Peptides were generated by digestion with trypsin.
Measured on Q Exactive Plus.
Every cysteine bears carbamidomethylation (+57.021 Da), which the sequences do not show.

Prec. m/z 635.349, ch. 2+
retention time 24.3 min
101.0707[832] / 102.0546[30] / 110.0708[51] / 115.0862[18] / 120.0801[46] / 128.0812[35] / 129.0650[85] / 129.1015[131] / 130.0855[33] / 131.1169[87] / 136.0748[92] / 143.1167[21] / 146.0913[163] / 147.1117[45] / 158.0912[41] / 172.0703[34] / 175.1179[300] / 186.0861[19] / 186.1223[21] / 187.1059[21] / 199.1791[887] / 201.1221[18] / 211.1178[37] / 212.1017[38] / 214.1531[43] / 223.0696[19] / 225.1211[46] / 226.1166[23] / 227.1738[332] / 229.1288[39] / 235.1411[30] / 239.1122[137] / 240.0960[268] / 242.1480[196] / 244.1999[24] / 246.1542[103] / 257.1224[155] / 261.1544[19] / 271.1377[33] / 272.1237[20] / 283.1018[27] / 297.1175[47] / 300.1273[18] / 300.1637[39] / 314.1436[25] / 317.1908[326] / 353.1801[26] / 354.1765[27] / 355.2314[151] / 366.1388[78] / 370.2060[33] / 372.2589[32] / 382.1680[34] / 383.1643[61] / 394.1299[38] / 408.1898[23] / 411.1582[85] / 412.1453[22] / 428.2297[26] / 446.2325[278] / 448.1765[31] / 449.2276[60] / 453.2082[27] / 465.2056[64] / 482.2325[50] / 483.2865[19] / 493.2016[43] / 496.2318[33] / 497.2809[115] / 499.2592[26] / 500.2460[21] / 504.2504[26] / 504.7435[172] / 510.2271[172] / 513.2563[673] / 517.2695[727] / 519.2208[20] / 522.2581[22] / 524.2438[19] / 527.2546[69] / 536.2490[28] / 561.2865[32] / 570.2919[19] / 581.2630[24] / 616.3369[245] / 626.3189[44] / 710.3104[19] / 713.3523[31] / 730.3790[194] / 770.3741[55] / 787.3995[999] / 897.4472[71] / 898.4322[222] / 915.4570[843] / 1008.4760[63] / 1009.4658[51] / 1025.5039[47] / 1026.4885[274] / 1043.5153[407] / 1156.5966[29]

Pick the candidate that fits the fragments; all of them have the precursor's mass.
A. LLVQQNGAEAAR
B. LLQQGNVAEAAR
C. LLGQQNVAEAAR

B: LLQQGNVAEAAR.

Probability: 0.99
Peak labels:
101.0707,Q immonium
102.0546,E immonium
158.0912,y(1)-NH3
172.0703,int. GN
175.1179,y(1)
186.0861,int. QG
199.1791,a(2)
214.1531,int. LQ-CO
227.1738,b(2)
229.1288,y(2)-NH3
242.1480,int. LQ
246.1542,y(2)
257.1224,int. QQ
271.1377,int. GNV
272.1237,int. AEA
300.1273,int. QGN
300.1637,y(3)-NH3
314.1436,int. QQG
317.1908,y(3)
355.2314,b(3)
370.2060,int. LQQ
446.2325,y(4)
449.2276,y(9)-H2O 2+
483.2865,b(4)
499.2592,y(5)-H2O
500.2460,y(5)-NH3
513.2563,y(10)-H2O 2+
517.2695,y(5)
522.2581,y(10) 2+
570.2919,y(11)-NH3 2+
616.3369,y(6)
713.3523,y(7)-NH3
730.3790,y(7)
770.3741,y(8)-NH3
787.3995,y(8)
897.4472,y(9)-H2O
898.4322,y(9)-NH3
915.4570,y(9)
1025.5039,y(10)-H2O
1026.4885,y(10)-NH3
1043.5153,y(10)
1156.5966,y(11)